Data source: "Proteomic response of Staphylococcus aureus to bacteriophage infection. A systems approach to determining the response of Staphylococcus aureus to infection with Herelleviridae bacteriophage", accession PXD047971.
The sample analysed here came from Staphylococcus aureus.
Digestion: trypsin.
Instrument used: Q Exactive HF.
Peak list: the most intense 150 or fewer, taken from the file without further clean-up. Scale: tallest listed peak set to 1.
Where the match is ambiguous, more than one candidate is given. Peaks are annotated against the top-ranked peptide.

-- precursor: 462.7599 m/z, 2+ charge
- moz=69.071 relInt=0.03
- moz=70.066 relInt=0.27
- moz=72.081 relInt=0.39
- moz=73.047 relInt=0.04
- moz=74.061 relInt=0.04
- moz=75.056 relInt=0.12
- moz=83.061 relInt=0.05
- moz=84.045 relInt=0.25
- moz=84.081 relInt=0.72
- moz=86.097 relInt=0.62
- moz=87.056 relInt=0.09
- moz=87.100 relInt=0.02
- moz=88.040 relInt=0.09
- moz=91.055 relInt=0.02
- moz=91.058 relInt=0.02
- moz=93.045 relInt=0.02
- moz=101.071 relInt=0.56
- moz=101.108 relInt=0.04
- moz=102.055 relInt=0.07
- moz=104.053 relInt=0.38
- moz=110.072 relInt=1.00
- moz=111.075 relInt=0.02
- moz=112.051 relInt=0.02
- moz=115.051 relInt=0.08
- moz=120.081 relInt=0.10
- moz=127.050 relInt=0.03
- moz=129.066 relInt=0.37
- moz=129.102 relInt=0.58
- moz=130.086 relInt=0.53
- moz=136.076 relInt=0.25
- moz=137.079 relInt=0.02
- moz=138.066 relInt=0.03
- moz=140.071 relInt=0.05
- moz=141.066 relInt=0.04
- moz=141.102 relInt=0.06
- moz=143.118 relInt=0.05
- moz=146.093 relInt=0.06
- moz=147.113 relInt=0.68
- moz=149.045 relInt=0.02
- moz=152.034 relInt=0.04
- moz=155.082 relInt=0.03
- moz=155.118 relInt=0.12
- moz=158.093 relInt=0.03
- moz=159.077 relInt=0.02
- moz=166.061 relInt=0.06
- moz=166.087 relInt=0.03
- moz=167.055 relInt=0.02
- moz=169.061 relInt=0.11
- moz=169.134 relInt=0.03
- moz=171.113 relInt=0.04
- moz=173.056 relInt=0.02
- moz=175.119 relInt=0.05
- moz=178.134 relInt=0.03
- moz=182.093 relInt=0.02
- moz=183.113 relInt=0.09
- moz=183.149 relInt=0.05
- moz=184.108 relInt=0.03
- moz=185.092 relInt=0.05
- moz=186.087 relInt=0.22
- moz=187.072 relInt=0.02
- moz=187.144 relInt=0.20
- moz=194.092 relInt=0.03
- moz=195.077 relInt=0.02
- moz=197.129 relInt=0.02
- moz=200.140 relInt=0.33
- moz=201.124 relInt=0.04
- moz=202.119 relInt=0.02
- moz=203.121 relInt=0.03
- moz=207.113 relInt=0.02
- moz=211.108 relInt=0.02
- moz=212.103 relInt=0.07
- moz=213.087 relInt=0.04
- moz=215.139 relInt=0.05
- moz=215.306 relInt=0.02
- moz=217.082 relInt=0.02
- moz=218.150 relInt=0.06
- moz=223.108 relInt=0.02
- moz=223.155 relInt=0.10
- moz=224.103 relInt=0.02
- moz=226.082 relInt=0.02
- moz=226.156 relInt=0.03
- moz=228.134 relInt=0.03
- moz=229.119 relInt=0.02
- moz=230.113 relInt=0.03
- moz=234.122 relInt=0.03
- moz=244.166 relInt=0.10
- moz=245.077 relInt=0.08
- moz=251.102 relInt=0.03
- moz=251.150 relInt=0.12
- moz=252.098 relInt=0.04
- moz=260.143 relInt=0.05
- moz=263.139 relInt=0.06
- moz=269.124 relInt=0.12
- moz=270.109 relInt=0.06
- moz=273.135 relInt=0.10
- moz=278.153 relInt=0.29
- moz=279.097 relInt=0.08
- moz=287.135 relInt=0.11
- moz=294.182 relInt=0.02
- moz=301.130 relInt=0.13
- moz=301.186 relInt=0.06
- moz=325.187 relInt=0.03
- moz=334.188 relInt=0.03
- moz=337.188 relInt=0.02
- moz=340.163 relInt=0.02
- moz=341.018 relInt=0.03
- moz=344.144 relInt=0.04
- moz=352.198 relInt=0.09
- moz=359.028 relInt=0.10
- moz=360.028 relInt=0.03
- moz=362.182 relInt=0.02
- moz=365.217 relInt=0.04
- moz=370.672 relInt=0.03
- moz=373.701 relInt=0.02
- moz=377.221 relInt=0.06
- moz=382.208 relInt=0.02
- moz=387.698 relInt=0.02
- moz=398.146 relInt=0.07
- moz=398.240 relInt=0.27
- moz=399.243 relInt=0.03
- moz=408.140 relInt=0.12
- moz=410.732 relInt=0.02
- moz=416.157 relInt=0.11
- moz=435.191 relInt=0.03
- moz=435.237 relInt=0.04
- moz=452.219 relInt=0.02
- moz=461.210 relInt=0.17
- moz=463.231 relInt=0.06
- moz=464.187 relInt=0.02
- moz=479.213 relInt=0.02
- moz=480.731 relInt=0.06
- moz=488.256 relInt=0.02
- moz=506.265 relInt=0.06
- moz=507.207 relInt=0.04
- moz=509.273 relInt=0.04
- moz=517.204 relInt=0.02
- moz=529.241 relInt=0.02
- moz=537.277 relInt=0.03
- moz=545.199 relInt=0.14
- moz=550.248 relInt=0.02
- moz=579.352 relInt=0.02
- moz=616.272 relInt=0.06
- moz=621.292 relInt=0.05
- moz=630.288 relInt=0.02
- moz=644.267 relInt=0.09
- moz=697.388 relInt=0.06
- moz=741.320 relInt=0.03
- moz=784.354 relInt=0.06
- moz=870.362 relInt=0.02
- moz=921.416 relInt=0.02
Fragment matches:
| m/z | ion |
|---|---|
| 147.11 | y1 +K |
| 244.17 | y2 +P |
| 301.19 | y3 +G |
| 697.39 | y7 |
| 228.13 | b2 +NI |
| 398.24 | b4 +GL |
| 129.10 | y1-H2O |
| 130.09 | y1-NH3 |
| 226.16 | y2-H2O |
| 211.11 | b2-NH3 |
| 509.27 | b5-H2O |
| 87.06 | a1 |
| 200.14 | a2 |
| 70.07 | imm(P) |
| 84.05 | imm(E-H2O) |
| 84.08 | imm(K-NH3) |
| 86.10 | imm(L/I) |
| 101.11 | imm(K) |
| 102.06 | imm(E) |
| 87.10 | imm(L/I) iso1 |
| 399.24 | b4 iso1 |
Sequence: NIGLEPGPK
Match confidence: almost certain
Chemical formula: C41H69N11O13 | Mass error: -2.6 ppm | Intensity explained: 34% | Cleavages seen: 5 of 8